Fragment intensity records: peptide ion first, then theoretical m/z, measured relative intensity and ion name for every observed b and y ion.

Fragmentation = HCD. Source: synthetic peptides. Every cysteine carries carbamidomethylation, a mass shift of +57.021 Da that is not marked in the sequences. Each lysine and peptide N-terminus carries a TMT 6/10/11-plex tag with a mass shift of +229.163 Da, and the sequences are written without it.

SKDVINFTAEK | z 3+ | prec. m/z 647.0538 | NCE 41
317.20	20	b1
337.73	20	b2^2
376.28	180	y1
395.25	999	b3^2
444.78	240	b4^2
501.32	120	b5^2
505.32	130	y2
558.34	280	b6^2
576.36	180	y3
631.88	50	b7^2
677.40	140	y4
682.40	20	b8^2
789.49	130	b3
824.47	60	y5
888.56	50	b4
938.51	70	y6
1001.64	20	b5
1051.60	20	y7
1115.68	30	b6
1150.67	10	y8

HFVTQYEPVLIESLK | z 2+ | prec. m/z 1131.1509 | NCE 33
367.23	809	b1
376.28	769	y1
489.36	290	y2
514.30	759	b2
576.39	400	y3
613.37	809	b3
705.43	450	y4
714.41	290	b4
818.52	330	y5
842.47	480	b5
931.60	160	y6
1005.54	330	b6
1127.72	999	y8
1134.58	669	b7
1256.77	270	y9
1330.70	250	b9
1419.83	280	y10
1648.94	220	y12

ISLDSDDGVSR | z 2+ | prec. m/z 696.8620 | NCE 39
175.12	260	y1
262.15	50	y2
343.25	250	b1
361.22	20	y3
418.24	999	y4
430.29	160	b2
533.27	370	y5
543.37	70	b3
648.29	20	y6
658.40	280	b4
735.33	280	y7
745.43	30	b5
850.35	40	y8
860.46	150	b6
963.44	20	y9
975.48	140	b7
1032.50	150	b8
1050.47	140	y10
1131.57	30	b9
1218.61	30	b10

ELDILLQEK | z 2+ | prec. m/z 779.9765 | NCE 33
359.21	390	b1
376.28	430	y1
472.30	140	b2
505.32	290	y2
587.32	999	b3
633.38	450	y3
700.41	420	b4
746.46	340	y4
813.49	559	b5
859.55	460	y5
926.58	290	b6
972.63	569	y6
1054.63	110	b7
1087.66	270	y7
1183.68	230	b8
1200.74	270	y8

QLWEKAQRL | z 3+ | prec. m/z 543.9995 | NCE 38
132.10	100	y1
288.20	110	y2
358.23	849	b1
416.26	90	y3
422.78	450	y5^2
471.31	779	b2
487.30	370	y4
572.35	999	b5^2
580.34	549	y7^2
607.87	639	b6^2
636.88	539	y8^2
657.39	290	b3
671.90	589	b7^2
786.43	210	b4
844.56	20	y5
973.60	50	y6
1159.68	80	y7
1272.76	30	y8

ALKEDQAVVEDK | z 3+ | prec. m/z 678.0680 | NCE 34
301.21	70	b1
376.28	320	y1
386.28	40	b3^2
414.29	30	b2
450.80	80	b4^2
491.30	140	y2
508.31	999	b5^2
572.34	250	b6^2
607.86	539	b7^2
620.35	230	y3
657.40	460	b8^2
706.93	180	b9^2
719.41	300	y4
771.45	70	b10^2
809.96	30	y10^2
818.48	110	y5
828.96	140	b11^2
866.50	40	y11^2
889.52	60	y6
900.59	10	b4
1015.62	30	b5
1017.58	120	y7
1132.60	20	y8
1214.71	10	b7
1313.78	10	b8

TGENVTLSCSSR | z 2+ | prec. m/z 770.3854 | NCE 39
175.12	859	y1
262.15	240	y2
331.22	480	b1
349.18	150	y3
388.24	110	b2
509.21	150	y4
517.28	559	b3
596.25	260	y5
631.32	999	b4
709.33	280	y6
730.39	639	b5
810.38	460	y7
831.44	839	b6
909.45	300	y8
944.53	380	b7
1023.49	549	y9
1031.56	220	b8
1209.55	719	y11

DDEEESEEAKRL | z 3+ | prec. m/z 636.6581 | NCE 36
288.20	180	y2
345.20	589	b1
358.75	819	y4^2
423.27	699	y5^2
460.22	999	b2
531.31	869	y7^2
589.27	629	b3
595.83	390	y8^2
660.35	220	y9^2
718.31	599	b4
724.88	659	y10^2
782.39	250	y11^2
810.89	240	b10^2
847.35	460	b5
934.38	300	b6
1063.43	290	b7

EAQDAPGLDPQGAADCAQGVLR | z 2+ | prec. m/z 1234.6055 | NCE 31
175.12	60	y1
359.21	80	b1
430.25	50	b2
558.31	60	b3
673.34	599	b4
744.37	330	b5
803.42	230	y7
862.92	20	y17^2
898.45	20	b7
918.45	20	y8
989.48	20	y9
1011.53	80	b8
1060.52	20	y10
1117.54	50	y11
1126.56	859	b9
1342.65	999	y13
1351.67	20	b11
1457.68	50	y14
1627.79	20	y16
1665.79	60	b15
1724.84	170	y17
1795.88	200	y18

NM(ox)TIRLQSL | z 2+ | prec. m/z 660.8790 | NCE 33
132.10	244	y1
219.13	400	y2
344.21	588	b1
347.19	144	y3
431.24	377	b5^2
460.28	67	y4
487.79	133	b6^2
491.25	189	b2
551.82	488	b7^2
592.30	344	b3
595.33	810	b8^2
616.38	366	y5
705.38	300	b4
729.46	999	y6
830.51	366	y7
977.54	111	y8
1102.62	733	b7